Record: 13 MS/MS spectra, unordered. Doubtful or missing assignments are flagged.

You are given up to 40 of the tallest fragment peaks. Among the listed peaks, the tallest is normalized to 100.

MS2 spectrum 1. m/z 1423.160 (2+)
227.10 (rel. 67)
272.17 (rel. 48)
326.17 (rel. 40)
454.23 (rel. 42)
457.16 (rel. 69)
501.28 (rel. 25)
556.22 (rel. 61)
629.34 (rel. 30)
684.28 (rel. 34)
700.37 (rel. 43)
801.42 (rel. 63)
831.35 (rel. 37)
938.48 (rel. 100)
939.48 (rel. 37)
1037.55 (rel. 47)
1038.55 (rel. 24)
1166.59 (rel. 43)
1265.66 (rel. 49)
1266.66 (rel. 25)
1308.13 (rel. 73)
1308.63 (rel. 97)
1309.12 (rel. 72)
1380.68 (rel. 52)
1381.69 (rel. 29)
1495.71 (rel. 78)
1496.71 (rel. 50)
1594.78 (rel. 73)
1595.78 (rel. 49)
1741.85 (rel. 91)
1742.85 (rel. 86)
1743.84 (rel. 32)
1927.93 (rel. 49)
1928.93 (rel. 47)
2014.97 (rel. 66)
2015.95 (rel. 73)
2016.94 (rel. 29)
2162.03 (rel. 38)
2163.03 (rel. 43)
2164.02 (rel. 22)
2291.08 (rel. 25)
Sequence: no confident match

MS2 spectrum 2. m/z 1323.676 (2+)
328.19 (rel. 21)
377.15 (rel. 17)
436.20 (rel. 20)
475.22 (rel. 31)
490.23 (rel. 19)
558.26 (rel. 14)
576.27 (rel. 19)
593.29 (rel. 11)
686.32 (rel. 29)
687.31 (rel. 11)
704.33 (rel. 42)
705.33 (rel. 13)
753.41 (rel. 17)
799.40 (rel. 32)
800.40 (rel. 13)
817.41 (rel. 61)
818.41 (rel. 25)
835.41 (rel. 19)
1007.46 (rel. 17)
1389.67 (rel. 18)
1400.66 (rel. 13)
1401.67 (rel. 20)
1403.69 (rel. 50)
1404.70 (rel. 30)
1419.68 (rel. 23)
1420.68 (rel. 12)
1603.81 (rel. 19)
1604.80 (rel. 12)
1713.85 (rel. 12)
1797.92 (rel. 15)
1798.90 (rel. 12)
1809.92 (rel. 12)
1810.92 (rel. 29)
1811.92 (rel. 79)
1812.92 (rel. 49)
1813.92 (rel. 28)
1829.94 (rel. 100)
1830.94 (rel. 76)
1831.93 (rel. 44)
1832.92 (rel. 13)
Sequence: not identified

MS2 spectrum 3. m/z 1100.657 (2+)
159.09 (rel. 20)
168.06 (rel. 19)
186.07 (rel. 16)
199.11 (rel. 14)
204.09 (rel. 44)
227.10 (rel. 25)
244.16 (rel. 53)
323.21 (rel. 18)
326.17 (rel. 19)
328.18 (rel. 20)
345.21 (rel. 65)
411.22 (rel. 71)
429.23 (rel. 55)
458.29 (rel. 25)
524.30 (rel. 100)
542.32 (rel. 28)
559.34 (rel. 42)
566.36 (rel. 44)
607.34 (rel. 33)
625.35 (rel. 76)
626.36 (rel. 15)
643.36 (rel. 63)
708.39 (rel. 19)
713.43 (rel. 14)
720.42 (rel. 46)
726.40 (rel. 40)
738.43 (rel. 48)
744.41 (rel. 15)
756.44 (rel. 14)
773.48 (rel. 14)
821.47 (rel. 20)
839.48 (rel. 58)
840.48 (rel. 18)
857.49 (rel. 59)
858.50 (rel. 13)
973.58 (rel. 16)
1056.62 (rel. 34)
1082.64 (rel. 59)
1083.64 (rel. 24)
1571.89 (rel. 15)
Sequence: unidentified

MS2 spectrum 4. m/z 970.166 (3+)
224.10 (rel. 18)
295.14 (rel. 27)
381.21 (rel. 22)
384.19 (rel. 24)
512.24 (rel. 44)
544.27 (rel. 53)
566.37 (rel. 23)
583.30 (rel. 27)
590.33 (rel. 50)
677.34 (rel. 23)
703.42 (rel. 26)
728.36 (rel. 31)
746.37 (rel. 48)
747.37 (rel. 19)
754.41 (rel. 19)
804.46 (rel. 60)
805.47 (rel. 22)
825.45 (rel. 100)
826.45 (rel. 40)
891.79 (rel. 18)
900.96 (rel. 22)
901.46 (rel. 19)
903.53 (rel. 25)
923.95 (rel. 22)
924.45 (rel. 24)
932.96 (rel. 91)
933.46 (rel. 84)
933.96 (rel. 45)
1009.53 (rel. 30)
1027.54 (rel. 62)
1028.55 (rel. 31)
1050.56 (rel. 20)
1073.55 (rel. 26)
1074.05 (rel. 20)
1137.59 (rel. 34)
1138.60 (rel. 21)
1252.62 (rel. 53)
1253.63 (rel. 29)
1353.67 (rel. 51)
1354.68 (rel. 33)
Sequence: unidentified

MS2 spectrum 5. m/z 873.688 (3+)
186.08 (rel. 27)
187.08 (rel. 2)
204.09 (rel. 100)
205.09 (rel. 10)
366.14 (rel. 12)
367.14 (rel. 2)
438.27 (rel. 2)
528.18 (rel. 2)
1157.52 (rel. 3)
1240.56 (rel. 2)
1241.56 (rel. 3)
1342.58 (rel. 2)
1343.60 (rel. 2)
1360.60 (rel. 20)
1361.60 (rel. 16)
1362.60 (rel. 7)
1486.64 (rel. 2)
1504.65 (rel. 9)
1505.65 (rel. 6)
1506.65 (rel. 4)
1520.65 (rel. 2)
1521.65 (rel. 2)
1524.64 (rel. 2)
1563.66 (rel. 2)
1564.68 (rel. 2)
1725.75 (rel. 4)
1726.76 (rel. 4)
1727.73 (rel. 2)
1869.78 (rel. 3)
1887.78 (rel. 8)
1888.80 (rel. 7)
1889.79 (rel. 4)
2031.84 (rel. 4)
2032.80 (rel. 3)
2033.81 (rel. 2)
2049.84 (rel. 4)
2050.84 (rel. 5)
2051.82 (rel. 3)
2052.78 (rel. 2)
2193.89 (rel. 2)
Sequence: no reliable match

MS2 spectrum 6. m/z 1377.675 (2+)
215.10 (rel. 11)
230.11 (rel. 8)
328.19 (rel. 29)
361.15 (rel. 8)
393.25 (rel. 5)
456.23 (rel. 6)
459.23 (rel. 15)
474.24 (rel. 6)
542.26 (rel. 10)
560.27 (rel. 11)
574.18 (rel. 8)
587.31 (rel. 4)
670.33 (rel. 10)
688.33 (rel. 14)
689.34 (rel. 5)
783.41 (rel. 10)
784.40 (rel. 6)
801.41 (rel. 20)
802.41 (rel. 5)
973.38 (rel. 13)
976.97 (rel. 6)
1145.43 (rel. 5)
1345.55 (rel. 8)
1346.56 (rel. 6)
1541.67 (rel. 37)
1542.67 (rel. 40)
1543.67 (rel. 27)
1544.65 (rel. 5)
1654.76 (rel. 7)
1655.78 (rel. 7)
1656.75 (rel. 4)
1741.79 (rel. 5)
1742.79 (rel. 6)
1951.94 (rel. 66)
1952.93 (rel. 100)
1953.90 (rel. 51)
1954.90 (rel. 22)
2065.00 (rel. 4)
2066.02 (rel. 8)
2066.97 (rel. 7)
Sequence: unknown

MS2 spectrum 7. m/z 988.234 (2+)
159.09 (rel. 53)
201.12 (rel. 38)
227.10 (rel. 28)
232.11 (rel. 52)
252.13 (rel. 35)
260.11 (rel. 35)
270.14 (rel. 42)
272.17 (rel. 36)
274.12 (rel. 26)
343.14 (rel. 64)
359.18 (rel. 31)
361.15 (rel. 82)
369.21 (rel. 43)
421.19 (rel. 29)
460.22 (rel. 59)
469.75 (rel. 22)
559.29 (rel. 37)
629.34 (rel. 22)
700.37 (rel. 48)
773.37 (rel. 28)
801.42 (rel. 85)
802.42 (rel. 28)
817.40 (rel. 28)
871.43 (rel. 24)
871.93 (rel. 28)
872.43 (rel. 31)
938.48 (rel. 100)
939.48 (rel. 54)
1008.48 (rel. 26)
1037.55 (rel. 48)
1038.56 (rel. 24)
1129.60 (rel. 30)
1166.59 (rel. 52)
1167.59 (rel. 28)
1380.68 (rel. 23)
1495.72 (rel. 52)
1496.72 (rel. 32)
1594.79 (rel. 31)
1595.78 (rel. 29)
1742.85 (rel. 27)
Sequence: unassigned

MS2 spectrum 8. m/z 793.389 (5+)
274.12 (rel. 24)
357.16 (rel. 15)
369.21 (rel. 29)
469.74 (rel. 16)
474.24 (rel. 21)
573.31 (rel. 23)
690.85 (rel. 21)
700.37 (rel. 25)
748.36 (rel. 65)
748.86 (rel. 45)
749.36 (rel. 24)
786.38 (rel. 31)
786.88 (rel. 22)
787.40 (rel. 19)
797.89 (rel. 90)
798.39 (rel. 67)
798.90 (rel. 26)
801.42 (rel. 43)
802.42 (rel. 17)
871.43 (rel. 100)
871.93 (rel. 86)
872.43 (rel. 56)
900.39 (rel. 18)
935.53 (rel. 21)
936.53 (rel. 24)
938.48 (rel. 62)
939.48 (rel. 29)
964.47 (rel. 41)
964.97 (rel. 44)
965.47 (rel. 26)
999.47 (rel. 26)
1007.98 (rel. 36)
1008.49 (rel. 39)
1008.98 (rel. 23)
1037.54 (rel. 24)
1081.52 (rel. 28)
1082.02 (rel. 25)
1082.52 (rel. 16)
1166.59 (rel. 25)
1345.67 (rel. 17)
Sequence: no confident match

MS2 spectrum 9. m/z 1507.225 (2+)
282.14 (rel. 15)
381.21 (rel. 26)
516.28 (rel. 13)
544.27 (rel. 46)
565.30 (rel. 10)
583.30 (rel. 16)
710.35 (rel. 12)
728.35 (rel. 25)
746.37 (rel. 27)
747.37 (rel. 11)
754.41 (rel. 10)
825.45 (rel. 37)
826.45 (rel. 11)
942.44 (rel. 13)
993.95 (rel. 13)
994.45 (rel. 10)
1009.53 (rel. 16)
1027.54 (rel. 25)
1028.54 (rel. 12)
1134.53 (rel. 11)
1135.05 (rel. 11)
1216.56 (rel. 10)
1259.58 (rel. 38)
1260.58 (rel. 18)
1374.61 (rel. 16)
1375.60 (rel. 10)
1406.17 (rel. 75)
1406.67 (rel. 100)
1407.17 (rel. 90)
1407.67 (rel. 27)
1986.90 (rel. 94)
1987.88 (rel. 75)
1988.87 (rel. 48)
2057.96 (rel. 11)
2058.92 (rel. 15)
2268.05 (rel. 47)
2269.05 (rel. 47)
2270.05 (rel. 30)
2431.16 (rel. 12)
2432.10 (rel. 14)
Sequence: no peptide assigned

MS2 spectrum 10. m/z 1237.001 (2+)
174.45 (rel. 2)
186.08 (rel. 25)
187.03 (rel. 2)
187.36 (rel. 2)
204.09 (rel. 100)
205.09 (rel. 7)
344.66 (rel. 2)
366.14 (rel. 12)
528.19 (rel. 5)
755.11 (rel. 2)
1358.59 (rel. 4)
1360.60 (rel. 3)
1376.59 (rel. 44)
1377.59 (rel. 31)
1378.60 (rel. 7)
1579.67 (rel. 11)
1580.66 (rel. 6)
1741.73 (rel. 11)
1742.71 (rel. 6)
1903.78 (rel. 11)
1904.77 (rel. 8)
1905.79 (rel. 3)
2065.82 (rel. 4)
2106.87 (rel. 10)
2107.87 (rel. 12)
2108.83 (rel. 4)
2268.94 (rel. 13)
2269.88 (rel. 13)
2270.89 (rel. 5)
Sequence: no reliable match

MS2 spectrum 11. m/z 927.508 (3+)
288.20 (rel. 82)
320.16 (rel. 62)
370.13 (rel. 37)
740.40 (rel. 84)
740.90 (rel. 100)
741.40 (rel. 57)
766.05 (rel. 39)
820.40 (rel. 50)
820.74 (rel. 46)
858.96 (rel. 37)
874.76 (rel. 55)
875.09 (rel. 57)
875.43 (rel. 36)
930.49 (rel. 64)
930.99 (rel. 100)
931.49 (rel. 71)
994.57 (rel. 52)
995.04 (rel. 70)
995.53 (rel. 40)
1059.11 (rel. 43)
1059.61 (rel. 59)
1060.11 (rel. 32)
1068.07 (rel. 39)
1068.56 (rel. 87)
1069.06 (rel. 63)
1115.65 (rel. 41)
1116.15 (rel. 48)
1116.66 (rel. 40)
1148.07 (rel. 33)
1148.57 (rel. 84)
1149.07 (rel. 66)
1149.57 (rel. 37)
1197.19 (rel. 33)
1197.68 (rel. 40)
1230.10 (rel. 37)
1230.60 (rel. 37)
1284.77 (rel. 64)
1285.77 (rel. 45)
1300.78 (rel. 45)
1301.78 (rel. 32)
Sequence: no reliable match

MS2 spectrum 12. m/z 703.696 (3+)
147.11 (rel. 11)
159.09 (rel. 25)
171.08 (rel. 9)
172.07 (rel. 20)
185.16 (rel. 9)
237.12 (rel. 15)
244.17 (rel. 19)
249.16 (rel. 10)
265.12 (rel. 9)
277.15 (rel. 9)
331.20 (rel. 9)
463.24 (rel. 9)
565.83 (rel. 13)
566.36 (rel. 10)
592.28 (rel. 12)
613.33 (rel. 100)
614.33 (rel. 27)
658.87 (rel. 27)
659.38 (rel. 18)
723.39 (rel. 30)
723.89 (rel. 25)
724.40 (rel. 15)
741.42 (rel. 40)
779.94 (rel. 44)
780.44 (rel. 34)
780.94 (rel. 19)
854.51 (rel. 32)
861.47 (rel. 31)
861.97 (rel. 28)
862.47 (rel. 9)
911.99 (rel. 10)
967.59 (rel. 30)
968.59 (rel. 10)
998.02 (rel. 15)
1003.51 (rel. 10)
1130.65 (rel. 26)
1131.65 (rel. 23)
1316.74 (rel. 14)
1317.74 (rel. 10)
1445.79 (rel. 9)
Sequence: unknown

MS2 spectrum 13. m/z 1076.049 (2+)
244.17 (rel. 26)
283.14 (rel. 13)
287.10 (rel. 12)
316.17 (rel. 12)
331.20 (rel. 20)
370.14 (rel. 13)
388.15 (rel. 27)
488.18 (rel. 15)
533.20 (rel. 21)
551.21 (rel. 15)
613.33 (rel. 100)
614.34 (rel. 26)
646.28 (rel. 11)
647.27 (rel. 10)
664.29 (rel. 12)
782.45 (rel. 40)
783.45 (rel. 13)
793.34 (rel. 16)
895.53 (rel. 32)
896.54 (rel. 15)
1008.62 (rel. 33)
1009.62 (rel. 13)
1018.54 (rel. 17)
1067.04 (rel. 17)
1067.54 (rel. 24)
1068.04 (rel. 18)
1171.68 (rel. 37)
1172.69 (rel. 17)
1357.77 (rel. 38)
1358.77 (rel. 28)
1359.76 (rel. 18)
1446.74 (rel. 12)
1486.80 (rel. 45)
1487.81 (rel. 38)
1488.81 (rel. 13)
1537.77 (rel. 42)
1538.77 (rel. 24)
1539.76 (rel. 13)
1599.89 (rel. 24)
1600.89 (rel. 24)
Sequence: unassigned

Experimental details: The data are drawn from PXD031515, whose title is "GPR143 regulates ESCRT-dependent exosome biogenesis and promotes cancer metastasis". The sample was taken from Homo sapiens. The study asks how the atypical GPCR GPR143 controls ESCRT-dependent exosome biogenesis and exosome cargo in cancer cells. Proteins from either purified exosomes or GPR143-FLAG immunoprecipitates were separated by SDS gel, sliced and analysed by LC-MS/MS. The runs appear to compare GPR143-overexpressing samples (O) with vector controls (V), two samples each cut into nine gel slices. MS instrument: Q Exactive. The fragment scans are low resolution (about ±0.5 m/z).